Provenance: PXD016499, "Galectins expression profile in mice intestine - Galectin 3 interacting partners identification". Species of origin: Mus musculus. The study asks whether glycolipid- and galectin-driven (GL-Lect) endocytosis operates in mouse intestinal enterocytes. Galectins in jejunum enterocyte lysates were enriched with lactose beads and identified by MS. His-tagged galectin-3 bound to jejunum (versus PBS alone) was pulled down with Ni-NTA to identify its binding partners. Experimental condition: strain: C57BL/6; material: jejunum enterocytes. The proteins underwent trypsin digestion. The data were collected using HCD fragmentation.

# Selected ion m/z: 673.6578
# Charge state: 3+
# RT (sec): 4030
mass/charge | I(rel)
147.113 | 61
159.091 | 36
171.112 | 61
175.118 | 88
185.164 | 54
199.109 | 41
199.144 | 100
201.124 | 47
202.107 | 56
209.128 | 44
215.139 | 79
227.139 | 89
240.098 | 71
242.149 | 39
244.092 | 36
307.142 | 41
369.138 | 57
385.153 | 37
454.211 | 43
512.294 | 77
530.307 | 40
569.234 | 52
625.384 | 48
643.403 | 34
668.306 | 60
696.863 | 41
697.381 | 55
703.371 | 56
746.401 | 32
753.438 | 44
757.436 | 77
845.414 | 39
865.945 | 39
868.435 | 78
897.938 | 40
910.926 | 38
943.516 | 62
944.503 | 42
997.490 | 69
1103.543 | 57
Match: TPMTSQKTFESLVDFC[Carbamidomethyl]K
Est. probability: 99%
Modified residues: carbamidomethylation on C16
Formula: C88H139N21O29S2
Calculated mass: 2017.9489 Da
Precursor mass error: +1.3 ppm
Cleavages seen: 8 of 16
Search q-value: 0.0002
Protein match: Hydroxyacyl-coenzyme A dehydrogenase, mitochondrial (Hadh, Q61425)
Position in protein: 186-202
Neutral mass: 2017.952 Da
Order taken from the database: T1-P2, T4-E10, S11-L12
Marked peaks:
147.113: y(1)
307.142: y(2)
454.211: y(3)
569.234: y(4)
668.306: y(5)
868.435: y(7)
845.414: y(14)(2+)
910.926: y(15)(2+)
199.109: b(2)
171.112: a(2)
Looks chimeric with: EIC[Carbamidomethyl]WNLQNIR (2+), giving y(1) 175.118, y(4) 530.307, y(6) 757.436, y(7) 943.516, y(8) 1103.543